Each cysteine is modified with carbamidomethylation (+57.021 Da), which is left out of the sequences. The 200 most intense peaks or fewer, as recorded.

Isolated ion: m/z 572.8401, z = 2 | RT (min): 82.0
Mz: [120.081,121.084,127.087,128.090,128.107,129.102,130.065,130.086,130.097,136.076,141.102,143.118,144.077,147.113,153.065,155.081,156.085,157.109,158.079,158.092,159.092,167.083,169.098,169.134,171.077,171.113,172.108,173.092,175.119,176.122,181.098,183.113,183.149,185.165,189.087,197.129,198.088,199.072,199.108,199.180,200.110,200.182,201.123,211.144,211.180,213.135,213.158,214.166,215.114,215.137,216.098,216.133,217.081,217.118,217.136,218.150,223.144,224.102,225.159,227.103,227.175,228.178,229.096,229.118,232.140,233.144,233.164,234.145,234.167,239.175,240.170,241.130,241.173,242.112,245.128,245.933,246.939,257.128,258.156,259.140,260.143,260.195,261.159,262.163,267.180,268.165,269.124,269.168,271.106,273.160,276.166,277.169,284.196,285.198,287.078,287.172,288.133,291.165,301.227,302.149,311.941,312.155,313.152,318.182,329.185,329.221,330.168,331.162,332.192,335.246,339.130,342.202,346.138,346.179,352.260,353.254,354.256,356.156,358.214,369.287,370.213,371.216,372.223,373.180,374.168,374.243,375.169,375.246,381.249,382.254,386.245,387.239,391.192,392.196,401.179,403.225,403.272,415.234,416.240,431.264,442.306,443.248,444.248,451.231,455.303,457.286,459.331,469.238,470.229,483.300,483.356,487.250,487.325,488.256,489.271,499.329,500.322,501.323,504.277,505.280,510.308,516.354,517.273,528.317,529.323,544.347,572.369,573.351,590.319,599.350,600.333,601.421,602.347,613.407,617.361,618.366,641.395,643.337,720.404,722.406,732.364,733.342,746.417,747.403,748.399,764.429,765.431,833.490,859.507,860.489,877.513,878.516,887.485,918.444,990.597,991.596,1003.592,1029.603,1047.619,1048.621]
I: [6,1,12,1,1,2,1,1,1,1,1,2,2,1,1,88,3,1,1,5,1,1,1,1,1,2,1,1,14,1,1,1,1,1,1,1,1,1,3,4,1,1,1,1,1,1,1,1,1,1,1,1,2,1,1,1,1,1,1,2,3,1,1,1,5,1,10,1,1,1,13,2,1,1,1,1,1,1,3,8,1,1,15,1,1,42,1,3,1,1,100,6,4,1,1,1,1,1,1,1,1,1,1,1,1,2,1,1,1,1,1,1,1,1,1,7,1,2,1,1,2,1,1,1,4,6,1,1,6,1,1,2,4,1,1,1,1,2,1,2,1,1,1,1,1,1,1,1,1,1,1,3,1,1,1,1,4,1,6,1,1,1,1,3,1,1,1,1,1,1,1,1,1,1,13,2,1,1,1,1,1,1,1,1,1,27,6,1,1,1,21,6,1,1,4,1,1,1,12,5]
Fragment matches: 175.119 y1 +R, 276.166 y2 +T, 391.192 y3 +D, 504.277 y4 +I, 617.361 y5 +I, 764.429 y6 +F, 877.513 y7 +L, 990.597 y8 +I, 1047.619 y9 +G, 155.081 b2 +PG, 268.165 b3 +I, 381.249 b4 +L, 528.317 b5 +F, 641.395 b6 +I, 157.109 y1-H2O, 158.092 y1-NH3, 258.156 y2-H2O, 259.140 y2-NH3, 373.180 y3-H2O, 374.168 y3-NH3, 487.250 y4-NH3, 599.350 y5-H2O, 600.333 y5-NH3, 746.417 y6-H2O, 747.403 y6-NH3, 859.507 y7-H2O, 860.489 y7-NH3, 1029.603 y9-H2O, 510.308 b5-H2O, 127.087 a2, 240.170 a3, 353.254 a4, 500.322 a5, 613.407 a6, 143.118 internal GI-CO, 171.113 internal GI, 189.087 internal DT-CO, 199.072 internal DT-H2O, 199.180 internal IL-CO, 201.123 internal ID-CO, 217.081 internal DT, 227.175 internal IL, 229.118 internal ID, 233.164 internal LF-CO, 261.159 internal LF, 284.196 internal GIL, 312.155 internal IDT-H2O, 330.168 internal IDT, 342.202 internal IID, 374.243 internal ILF, 431.264 internal GILF, 443.248 internal IIDT, 487.325 internal ILFI, 489.271 internal FIID, 120.081 imm. F, 121.084 imm. F 13C, 128.090 a2 13C, 156.085 b2 13C, 176.122 y1 13C, 200.182 internal IL-CO 13C, 228.178 internal IL 13C, 234.167 internal LF-CO 13C, 241.173 a3 13C, 260.143 y2-NH3 13C, 262.163 internal LF 13C, 269.168 b3 13C, 277.169 y2 13C, 285.198 internal GIL 13C, 354.256 a4 13C, 375.169 y3-NH3 13C, 375.246 internal ILF 13C, 382.254 b4 13C, 392.196 y3 13C, 488.256 y4-NH3 13C, 501.323 a5 13C, 505.280 y4 13C, 529.323 b5 13C, 618.366 y5 13C, 748.399 y6-NH3 13C, 765.431 y6 13C, 878.516 y7 13C, 991.596 y8 13C, 1048.621 y9 13C
Proposed peptide: PGILFIIDTR
Probability: 0.99
Next best: nothing close
Elemental formula: C54H89N13O14
Calculated monoisotopic mass: 1143.6652 Da
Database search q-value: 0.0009
Peptide ends: one end was not made by the enzyme
Order taken from the database: none

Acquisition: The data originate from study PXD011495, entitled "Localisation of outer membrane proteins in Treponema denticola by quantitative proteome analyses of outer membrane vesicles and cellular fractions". The biological source of the sample is Treponema denticola ATCC 35405. Sample details: strain: ATCC 35405. Enzymatic digestion was performed using trypsin. MS used: Q Exactive.